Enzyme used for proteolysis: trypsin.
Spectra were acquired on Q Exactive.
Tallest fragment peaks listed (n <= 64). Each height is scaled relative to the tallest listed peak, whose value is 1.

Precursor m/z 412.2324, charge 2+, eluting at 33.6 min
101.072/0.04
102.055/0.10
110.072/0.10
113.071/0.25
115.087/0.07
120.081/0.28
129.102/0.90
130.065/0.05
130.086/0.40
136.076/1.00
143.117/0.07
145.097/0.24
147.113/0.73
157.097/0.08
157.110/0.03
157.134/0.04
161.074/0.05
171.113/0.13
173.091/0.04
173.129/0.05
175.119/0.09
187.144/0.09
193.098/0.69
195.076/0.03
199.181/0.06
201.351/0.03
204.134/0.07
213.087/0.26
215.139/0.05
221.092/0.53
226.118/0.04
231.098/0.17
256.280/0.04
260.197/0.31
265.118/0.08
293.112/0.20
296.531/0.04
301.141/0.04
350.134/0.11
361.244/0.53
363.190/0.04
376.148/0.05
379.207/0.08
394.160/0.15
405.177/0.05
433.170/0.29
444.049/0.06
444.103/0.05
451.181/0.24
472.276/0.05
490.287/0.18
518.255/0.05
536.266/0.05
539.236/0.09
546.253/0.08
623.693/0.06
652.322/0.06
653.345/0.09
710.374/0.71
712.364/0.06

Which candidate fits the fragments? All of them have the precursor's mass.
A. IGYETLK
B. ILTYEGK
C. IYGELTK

Answer: A (IGYETLK).

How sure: 99%
Interpreted peaks: 147.113: y1 | 260.197: y2 | 361.244: y3 | 490.287: y4 | 653.345: y5 | 710.374: y6 | 171.113: b2 | 129.102: y1-H2O | 130.086: y1-NH3 | 472.276: y4-H2O | 546.253: b5-H2O | 143.117: a2 | 187.144: internal-TL-CO | 193.098: internal-GY-CO | 213.087: internal-ET-H2O | 215.139: internal-TL | 221.092: internal-GY | 231.098: internal-ET | 265.118: internal-YE-CO | 293.112: internal-YE | 350.134: internal-GYE | 376.148: internal-YET-H2O | 394.160: internal-YET | 451.181: internal-GYET | 102.055: immonium E | 136.076: immonium Y